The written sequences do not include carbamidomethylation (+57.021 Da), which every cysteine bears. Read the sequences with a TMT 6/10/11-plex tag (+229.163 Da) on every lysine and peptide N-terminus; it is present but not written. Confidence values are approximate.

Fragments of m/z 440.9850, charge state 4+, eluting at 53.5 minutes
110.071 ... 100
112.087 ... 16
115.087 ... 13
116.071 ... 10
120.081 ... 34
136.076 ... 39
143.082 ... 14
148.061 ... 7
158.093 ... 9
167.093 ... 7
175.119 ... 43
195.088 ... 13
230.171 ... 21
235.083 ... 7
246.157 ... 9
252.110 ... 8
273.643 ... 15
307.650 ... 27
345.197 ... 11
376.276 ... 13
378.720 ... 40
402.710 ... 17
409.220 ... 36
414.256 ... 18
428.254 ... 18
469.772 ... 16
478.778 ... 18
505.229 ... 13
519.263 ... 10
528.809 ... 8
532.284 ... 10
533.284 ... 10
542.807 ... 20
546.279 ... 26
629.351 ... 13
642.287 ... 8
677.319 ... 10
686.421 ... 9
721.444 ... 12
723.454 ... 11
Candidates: {"RGQANVTQMHYAR": "99%"}
Molecular formula: C71[13C]4H122N25[15N]O21S; Error: +0.3 ppm; Cleavages seen: 8 of 12; Precursor neutral mass: 1759.911 Da
Peak assignments: immonium H at 110.07 | immonium R-NH3 at 112.09 | immonium Y at 136.08 | y1-NH3 at 158.09 | y1 at 175.12 | cleaved tag at 230.17 | y2 at 246.16 | y4²⁺ at 273.64 | b5²⁺ at 378.72 | y3 at 409.22 | b6²⁺ at 428.25 | b7-H2O²⁺ at 469.77 | b7²⁺ at 478.78 | b8²⁺ at 542.81 | y4 at 546.28 | y5 at 677.32

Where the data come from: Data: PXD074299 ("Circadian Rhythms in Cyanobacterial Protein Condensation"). In terms of species, the sample is from Synechococcus elongatus PCC 7942 = FACHB-805. Recorded for this sample: strain: PCC 7942; time: dawn; extract: insoluble pellet fraction. Protease for the digest: trypsin. The instrument was Orbitrap Fusion Lumos, and the fragmentation method was HCD.